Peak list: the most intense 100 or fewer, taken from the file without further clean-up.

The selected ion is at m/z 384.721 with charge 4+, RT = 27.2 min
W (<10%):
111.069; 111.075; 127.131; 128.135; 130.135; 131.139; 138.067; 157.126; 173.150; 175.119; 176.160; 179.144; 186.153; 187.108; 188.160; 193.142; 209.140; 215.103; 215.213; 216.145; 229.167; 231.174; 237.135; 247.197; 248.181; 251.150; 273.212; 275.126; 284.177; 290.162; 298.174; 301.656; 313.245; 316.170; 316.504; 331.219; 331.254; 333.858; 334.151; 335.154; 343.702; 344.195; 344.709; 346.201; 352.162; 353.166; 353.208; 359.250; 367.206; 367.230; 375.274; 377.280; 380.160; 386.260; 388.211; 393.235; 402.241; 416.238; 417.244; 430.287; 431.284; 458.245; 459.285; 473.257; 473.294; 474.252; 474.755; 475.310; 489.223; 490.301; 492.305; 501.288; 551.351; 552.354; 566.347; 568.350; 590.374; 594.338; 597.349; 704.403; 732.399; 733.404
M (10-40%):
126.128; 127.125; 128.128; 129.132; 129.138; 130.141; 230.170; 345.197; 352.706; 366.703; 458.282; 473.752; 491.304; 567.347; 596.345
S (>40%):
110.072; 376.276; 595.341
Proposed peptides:
1. [TMT6plex]-DLHHVDVDK[TMT6plex] [near certain]
Modifications: a TMT 6/10/11-plex tag on the N-terminus and a TMT 6/10/11-plex tag on K9
Formula: C62[13C]8H112N16[15N]2O20
Monoisotopic mass: 1534.8509 Da
Explained intensity: 87%
Bond coverage: 8 of 8
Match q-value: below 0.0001
Ions assigned: Imm-H at 110.072, b3 at 595.341, y1 at 376.276, intact tag at 230.170, b2 at 458.282, b1 at 345.197, y2 at 491.304, a3 at 567.347, b4++ at 366.703, b6++ at 473.752, reporter at 129.138, reporter at 127.125, reporter at 126.128, b3 isotope at 596.345, reporter at 128.128, reporter at 130.141, reporter at 129.132, reporter at 130.135, reporter at 131.139, reporter at 127.131, reporter at 128.135, a2 at 430.287, int. HVD at 352.162, b6++ isotope at 474.252, y1 isotope at 377.280, a3 isotope at 568.350, b4++ isotope at 367.206, int. HV-CO at 209.140, y2-H2O at 473.294, int. HV at 237.135, int. VD-CO at 187.108, y2 isotope at 492.305, b5++ at 416.238, b6+++ at 316.170, Imm-H isotope at 111.075, b2 isotope at 459.285, b3++ at 298.174, b1 isotope at 346.201, b4 at 732.399, int. HH at 275.126, int. HHVD at 489.223, y3 at 590.374, y1-NH3 at 359.250, b6++ 2nd isotope at 474.755, y4-H2O++ at 344.195, intact tag isotope at 231.174, b6+++ isotope at 316.504, int. LH at 251.150, int. LHH at 388.211, int. HVD isotope at 353.166, b4 isotope at 733.404, b3 2nd isotope at 597.349, int. VD at 215.103, a4 at 704.403

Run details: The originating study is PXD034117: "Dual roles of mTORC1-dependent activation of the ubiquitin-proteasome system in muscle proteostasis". In terms of species, the sample is from Mus musculus. The sample: material: skeletal muscle. Digestion of the proteins employed trypsin. The instrument used was Q Exactive HF.